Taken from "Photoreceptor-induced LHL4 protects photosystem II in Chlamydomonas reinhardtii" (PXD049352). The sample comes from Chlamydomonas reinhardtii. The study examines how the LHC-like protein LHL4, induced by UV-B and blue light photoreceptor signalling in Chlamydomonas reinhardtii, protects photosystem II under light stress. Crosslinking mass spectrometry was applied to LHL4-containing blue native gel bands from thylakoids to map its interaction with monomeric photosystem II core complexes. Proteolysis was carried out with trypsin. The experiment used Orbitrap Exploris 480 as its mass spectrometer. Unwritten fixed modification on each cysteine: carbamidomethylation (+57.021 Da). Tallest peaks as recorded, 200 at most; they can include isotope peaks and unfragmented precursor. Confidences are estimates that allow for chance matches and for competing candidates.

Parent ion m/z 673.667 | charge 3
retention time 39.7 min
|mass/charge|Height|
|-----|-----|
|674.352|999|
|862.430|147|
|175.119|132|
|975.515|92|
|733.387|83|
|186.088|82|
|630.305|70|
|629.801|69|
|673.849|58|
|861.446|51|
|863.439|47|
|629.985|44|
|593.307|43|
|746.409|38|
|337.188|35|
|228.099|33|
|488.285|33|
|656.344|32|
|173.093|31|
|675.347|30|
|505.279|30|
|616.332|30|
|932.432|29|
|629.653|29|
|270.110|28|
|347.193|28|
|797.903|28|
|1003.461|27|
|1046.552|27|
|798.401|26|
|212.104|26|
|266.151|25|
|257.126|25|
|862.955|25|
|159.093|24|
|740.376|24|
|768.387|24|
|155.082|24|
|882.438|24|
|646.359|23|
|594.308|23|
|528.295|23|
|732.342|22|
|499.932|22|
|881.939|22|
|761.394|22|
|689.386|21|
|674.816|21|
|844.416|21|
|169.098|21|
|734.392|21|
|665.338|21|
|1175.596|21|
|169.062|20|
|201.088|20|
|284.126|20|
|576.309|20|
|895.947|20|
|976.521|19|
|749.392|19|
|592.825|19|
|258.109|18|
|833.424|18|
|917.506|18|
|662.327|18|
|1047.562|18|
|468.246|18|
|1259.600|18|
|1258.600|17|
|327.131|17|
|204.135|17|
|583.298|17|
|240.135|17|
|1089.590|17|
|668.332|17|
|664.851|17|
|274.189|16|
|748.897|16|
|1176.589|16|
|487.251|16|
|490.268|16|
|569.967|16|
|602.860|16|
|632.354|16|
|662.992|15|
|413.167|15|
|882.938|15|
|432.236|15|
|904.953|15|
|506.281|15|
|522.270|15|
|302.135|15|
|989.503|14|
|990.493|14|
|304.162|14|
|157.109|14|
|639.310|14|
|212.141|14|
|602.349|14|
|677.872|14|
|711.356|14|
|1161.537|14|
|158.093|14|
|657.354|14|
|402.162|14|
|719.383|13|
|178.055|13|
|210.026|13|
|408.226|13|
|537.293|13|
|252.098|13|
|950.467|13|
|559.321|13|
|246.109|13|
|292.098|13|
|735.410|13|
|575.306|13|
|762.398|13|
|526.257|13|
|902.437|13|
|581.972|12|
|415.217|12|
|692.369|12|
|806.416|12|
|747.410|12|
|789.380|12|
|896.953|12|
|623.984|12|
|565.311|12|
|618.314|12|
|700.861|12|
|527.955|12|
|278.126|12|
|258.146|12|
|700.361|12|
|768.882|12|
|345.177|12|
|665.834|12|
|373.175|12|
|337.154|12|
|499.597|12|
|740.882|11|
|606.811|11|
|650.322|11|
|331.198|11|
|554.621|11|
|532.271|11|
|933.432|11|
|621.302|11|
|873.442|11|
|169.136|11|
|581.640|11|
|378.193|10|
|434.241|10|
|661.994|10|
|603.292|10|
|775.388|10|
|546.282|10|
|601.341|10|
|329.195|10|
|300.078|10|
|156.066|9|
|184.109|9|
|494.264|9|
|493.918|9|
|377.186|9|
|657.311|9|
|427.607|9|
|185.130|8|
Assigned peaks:
158.09  a(2)
169.06  b(2)-NH3
186.09  b(2)
240.14  PAA internal
257.13  b(3)
258.15  y(2)-H2O
266.15  APP internal
270.11  PGD internal
327.13  PGDG internal
337.15  b(4)-NH3
337.19  APPA internal
347.19  y(3)
408.23  PAAPA internal
434.24  PPAAP internal
505.28  PPAAPA internal
506.28  PPAAPA internal M+1
522.27  b(6)
565.31  a(7)
593.31  b(7)
594.31  b(7) M+1
602.35  y(6)
629.80  y(14)(2+)
630.31  y(14)(2+) M+1
689.39  y(7)
746.41  y(8)
747.41  y(8) M+1
761.39  b(9)
762.40  b(9) M+1
844.42  y(9)-NH3
861.45  y(9)
881.94  y(20)(2+)
882.44  y(20)(2+) M+1
882.94  y(20)(2+) M+2
989.50  y(11)
1161.54  y(13)
1258.60  y(14)
1259.60  y(14) M+1
Sequences that fit:
1) GQAPPAAPAPGDGAN[Deamidated]GSAAIAEK - near certain, 99%
Formula: C85H135N25O32 | Theoretical neutral mass: 2017.9705 Da | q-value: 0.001 | From protein: NAD(P)-binding domain-containing protein (CHLRE_06g274650v5, A0A2K3DNJ3) | Position in protein: 610-632 | Protein's organism: Chlamydomonas reinhardtii